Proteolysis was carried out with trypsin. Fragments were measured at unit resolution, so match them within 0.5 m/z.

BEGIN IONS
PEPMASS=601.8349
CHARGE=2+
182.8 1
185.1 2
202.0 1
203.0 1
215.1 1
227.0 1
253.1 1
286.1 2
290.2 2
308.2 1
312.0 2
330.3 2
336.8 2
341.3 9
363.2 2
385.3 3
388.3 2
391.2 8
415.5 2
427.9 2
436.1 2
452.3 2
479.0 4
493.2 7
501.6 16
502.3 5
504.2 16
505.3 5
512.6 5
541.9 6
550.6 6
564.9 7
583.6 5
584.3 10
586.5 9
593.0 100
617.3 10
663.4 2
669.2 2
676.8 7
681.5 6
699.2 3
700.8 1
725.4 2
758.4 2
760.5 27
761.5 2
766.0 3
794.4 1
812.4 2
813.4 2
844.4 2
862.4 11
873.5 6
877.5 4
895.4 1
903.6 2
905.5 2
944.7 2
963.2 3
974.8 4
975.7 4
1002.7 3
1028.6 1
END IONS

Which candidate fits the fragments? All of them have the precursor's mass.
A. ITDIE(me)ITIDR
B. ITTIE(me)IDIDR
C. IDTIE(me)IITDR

Option C. Counting the matched b and y ions gives 10 for A, 3 for B and 12 for C.

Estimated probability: 90%
Peak labels:
593.0: precursor-18^2
760.5: y6
504.2: y4
617.3: y5
586.5: b5
391.2: y3
681.5: b6-18
873.5: y7
505.3: y4 isotope
761.5: y6 isotope
290.2: y2